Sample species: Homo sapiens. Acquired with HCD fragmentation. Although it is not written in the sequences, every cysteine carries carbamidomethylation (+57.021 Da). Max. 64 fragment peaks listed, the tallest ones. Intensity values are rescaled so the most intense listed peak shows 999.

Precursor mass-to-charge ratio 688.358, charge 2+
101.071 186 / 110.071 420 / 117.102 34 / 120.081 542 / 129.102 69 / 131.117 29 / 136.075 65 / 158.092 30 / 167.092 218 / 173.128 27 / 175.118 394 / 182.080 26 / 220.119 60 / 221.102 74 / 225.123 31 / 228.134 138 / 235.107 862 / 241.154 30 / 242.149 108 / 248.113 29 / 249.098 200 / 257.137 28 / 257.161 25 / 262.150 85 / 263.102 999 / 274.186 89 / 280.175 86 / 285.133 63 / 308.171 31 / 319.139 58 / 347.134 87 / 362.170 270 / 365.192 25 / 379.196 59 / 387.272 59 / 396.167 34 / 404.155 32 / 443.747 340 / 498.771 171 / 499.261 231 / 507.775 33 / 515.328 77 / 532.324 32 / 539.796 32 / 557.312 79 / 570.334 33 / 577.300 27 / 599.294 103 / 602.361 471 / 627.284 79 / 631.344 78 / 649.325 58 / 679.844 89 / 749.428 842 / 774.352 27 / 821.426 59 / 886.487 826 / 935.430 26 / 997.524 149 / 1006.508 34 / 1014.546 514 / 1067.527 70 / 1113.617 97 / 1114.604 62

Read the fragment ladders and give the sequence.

The precursor m/z of 688.358 at charge 2+ translates to a neutral mass of 1374.701 Da.

We read the y series from the C-terminus, starting from water plus a proton (19.018):
y1 175.118: +156.100 = R
y2 274.186: +99.068 = V
y3 387.272: +113.086 = L/I
y4 515.328: +128.056 = Q
y5 602.361: +87.033 = S
y6 749.428: +147.067 = F
y7 886.487: +137.059 = H
y8 1014.546: +128.059 = Q
y9 1113.617: +99.071 = V
Last y ion to whole peptide (MH+): 262.09 = a gap that fits D + F, or M + M (order open)

Here is the b series, read from the N-terminus and starting from a proton (1.007):
b2 263.102: +262.095 = a gap that fits D + F, or M + M (order open)
b3 362.170: +99.068 = V
b5 627.284: +265.114 = a gap that fits H + Q (order open)
b6 774.352: +147.068 = F

These steps get as far as [gap 262.095]VQHFSQLVR, leaving the gaps open. Each L may be isoleucine.

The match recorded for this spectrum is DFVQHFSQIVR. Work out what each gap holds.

- DF: calculated 262.095, observed 262.095
The peptide's calculated mass is 1374.704 Da.

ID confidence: 0.99
Ions assigned: [(175.118, "y1"), (274.186, "y2"), (387.272, "y3"), (515.328, "y4"), (602.361, "y5"), (749.428, "y6"), (886.487, "y7"), (443.747, "y7^2"), (1014.546, "y8"), (507.775, "y8^2"), (1113.617, "y9"), (557.312, "y9^2"), (263.102, "b2"), (362.170, "b3"), (627.284, "b5"), (774.352, "b6"), (158.092, "y1-NH3"), (257.161, "y2-NH3"), (997.524, "y8-NH3"), (498.771, "y8-H2O^2"), (499.261, "y8-NH3^2"), (235.107, "a2"), (599.294, "a5"), (679.844, "p-NH3^2"), (228.134, "int VQ"), (242.149, "int QI"), (257.137, "int HF-CO"), (285.133, "int HF"), (365.192, "int VQH"), (101.071, "imm. Q"), (110.071, "imm. H"), (120.081, "imm. F")]